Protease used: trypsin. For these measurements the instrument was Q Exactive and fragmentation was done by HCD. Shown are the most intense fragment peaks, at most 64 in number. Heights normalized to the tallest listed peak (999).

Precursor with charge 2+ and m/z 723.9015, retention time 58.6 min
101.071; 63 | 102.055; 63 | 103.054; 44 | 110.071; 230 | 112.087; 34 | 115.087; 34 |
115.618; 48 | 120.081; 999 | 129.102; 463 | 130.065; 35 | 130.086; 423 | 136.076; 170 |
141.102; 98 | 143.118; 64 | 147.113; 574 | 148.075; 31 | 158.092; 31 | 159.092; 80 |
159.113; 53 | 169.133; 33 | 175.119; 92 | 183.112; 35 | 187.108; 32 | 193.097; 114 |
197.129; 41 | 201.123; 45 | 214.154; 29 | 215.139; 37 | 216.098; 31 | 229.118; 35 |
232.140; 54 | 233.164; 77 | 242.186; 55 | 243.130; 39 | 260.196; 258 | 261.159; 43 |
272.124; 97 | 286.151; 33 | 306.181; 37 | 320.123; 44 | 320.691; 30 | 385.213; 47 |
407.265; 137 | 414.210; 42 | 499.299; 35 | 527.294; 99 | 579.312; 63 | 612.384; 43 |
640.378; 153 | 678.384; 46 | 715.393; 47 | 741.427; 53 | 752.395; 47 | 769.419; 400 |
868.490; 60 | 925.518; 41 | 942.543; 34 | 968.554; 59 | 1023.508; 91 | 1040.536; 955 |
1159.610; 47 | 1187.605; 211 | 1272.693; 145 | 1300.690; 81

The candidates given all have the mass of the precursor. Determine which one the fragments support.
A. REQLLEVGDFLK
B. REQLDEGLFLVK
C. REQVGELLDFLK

A, i.e. REQLLEVGDFLK. Ion matches (b and y): 16 for A, 5 for B and 9 for C.

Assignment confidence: near certain
Fragment assignments: 101.071 is Q immonium, 102.055 is E immonium, 112.087 is R-NH3 immonium, 120.081 is F immonium, 129.102 is y1-H2O, 130.086 is y1-NH3, 147.113 is y1, 201.123 is internal-EV-CO, 229.118 is internal-EV, 233.164 is internal-FL-CO, 242.186 is y2-H2O, 260.196 is y2, 261.159 is internal-FL, 272.124 is internal-VGD, 286.151 is b2, 320.123 is internal-GDF, 385.213 is b6^2+, 407.265 is y3, 414.210 is b3, 499.299 is a4, 527.294 is b4, 579.312 is y5, 612.384 is a5, 640.378 is b5, 678.384 is y6, 715.393 is p-NH3^2+, 741.427 is a6, 752.395 is b6-NH3, 769.419 is b6, 868.490 is b7, 925.518 is b8, 1023.508 is b9-NH3, 1040.536 is b9, 1159.610 is a10, 1187.605 is b10, 1272.693 is y11-H2O, 1300.690 is b11